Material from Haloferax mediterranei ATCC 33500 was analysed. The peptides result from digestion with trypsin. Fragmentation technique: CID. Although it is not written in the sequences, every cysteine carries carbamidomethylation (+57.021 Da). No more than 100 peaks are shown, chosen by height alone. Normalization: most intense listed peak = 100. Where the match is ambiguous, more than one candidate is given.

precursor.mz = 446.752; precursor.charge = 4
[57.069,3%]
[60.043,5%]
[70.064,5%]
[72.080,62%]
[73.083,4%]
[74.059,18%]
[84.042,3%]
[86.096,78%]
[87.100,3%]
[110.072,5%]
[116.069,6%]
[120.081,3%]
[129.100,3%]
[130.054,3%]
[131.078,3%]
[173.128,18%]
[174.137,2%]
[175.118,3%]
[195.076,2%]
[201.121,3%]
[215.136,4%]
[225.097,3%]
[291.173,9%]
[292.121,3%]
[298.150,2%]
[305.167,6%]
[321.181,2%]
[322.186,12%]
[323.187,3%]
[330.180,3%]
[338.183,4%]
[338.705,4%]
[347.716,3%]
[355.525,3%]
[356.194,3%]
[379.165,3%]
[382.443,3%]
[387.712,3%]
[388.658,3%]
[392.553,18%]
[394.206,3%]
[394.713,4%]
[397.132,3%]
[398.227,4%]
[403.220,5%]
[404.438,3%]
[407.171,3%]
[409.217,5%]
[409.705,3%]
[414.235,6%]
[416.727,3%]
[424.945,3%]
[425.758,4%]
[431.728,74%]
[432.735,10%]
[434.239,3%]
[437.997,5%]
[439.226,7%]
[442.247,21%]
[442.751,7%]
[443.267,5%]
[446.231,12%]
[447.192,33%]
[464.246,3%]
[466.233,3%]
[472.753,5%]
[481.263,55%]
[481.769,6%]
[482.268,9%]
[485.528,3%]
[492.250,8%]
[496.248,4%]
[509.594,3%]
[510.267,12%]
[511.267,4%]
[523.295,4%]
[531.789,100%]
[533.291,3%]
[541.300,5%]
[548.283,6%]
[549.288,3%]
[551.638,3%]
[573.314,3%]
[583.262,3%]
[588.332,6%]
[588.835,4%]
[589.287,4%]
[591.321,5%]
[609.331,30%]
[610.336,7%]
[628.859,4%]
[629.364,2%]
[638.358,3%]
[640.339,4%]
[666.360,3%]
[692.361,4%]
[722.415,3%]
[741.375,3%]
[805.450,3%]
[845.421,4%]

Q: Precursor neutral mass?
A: 1782.979 Da, calculated as (m/z − 1.00728) × 4.

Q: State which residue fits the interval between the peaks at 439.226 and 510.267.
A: The peaks are 71.041 apart, matching alanine (A) with residue mass 71.037.

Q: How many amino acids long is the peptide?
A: 16 residues in total.

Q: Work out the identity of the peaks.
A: 175.118 y1 +R, 322.186 y2 +F, 548.283 y4 +PE, 403.220 y6²⁺ +TR, 431.728 y7²⁺ +G, 481.263 y8²⁺ +V, 321.181 y8³⁺, 531.789 y9²⁺ +T, 588.332 y10²⁺ +L, 392.553 y10³⁺, 201.121 b2 +LS, 338.183 b3 +H, 439.226 b4 +T, 510.267 b5 +A, 609.331 b6 +V, 305.167 b6²⁺, 722.415 b7 +L, 805.450 b15²⁺, 394.206 y6-H2O²⁺, 394.713 y6-NH3²⁺, 845.421 y7-NH3, 472.753 y8-NH3²⁺, 628.859 y11-H2O²⁺, 492.250 b5-H2O, 591.321 b6-H2O, 173.128 a2, 482.268 a5, 442.247 prec-H2O⁴⁺, 225.097 int. SH, 409.217 int. HTAV, 60.043 immonium S, 70.064 immonium P, 72.080 immonium V, 74.059 immonium T, 86.096 immonium L/I, 110.072 immonium H, 120.081 immonium F, 73.083 immonium V+i, 87.100 immonium L/I+i, 323.187 y2+i, 481.769 y8²⁺+i, 511.267 b5+i, 549.288 y4+i, 588.835 y10²⁺+i, 610.336 b6+i, 629.364 y11-H2O²⁺+i

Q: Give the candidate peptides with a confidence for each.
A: LSHTAVLTVGTRPEFR
Chance of being right: 99%

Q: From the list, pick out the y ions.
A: y1, y2, y4, y6, y7, y8, y9 and y10.

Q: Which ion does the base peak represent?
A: m/z 531.789 = y9²⁺; the last 9 residues (TVGTRPEFR), charge 2+.

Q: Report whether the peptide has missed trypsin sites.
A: None were missed.